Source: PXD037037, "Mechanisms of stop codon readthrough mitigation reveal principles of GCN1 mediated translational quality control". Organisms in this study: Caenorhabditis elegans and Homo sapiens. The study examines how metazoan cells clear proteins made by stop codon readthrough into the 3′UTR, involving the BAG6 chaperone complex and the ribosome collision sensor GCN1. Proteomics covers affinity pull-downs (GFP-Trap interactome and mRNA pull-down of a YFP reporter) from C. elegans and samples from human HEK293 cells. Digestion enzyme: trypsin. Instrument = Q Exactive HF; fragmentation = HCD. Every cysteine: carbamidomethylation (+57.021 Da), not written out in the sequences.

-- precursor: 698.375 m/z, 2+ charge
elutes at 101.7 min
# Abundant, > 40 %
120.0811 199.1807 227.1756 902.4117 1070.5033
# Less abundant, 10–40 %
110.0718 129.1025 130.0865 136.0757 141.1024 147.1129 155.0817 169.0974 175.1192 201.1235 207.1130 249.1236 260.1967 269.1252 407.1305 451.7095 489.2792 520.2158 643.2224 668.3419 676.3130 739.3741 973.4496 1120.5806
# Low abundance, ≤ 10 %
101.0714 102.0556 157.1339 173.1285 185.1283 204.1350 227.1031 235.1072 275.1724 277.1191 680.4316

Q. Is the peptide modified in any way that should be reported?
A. No modification to report.

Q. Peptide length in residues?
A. Number of residues: 13.

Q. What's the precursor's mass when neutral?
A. The neutral mass is 1394.735 Da, from (m/z − 1.00728) × 2.

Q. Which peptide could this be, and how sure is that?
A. LLVPAPEGEDDLK, 99%

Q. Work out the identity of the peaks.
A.
mz,ion
147.11,y1 +K
260.20,y2 +L
676.31,y6
902.41,y8 +PE
451.71,y8^2
973.45,y9 +A
1070.50,y10 +P
227.18,b2 +LL
129.10,y1-H2O
130.09,y1-NH3
199.18,a2
141.10,internal PA-CO
169.10,internal PA
227.10,internal PE
643.22,internal PEGEDD
102.06,imm(E)

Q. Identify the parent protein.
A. RNA-binding protein asd-2 (asd-2, G5EFF1, Caenorhabditis elegans), residues 226 to 238.